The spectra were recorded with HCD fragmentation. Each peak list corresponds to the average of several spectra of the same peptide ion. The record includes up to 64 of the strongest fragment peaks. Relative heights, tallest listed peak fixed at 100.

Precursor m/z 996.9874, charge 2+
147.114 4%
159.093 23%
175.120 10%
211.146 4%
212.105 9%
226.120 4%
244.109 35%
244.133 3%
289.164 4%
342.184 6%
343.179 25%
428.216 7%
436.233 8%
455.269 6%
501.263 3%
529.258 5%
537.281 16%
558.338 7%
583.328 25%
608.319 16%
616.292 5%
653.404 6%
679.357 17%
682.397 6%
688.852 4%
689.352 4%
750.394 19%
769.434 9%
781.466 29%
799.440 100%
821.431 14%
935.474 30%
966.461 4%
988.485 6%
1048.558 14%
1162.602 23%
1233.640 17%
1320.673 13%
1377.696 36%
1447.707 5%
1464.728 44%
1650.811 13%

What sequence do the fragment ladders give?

The uncharged mass of the precursor at m/z 996.9874 (2+) is 1991.960 Da.

We read the y series from the C-terminus, starting from water plus a proton (19.018):
y1 175.120: +156.102 = R
y2 289.164: +114.044 = N
y3 436.233: +147.069 = F
y4 537.281: +101.048 = T
y5 608.319: +71.038 = A
y6 679.357: +71.038 = A
y7 750.394: +71.037 = A
y8 821.431: +71.037 = A
y9 935.474: +114.043 = N
y10 1048.558: +113.084 = L/I
y11 1162.602: +114.044 = N
y12 1233.640: +71.038 = A
y13 1320.673: +87.033 = S
y14 1377.696: +57.023 = G
y15 1464.728: +87.032 = S
y16 1650.811: +186.083 = W
The gap from the last y ion to the whole peptide (MH+) is 342.16, which corresponds to unidentified residues

b ladder, starting at 1.007 for a proton, read from the N-terminus:
b2 244.109: +243.102 = possibly D + Q, or E + N, or G + W
b3 343.179: +99.070 = V
b4 529.258: +186.079 = W
b5 616.292: +87.034 = S

These singly charged ions give only part of the sequence: {243.102}VWSGSANLNAAAATFNR. Leu and Ile weigh the same, so both are written L.

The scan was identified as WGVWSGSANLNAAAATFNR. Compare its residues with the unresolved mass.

The gap of 243.102 is WG, calculated 243.101.
The peptide's calculated mass is 1991.960 Da.

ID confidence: 0.99
Matched peaks: immonium W (159.093), y1+ (175.120), int. AAT-H2O (226.120), b2+ (244.109), int. AAT (244.133), y2+ (289.164), int. NLN (342.184), b3+ (343.179), y3+ (436.233), a4+ (501.263), b4+ (529.258), y4+ (537.281), y5+ (608.319), b5+ (616.292), y6+ (679.357), y14++ (689.352), y7+ (750.394), y8+ (821.431), y9+ (935.474), parent-NH3++ (988.485), y10+ (1048.558), y11+ (1162.602), y12+ (1233.640), y13+ (1320.673), y14+ (1377.696), y15-NH3+ (1447.707), y15+ (1464.728), y16+ (1650.811)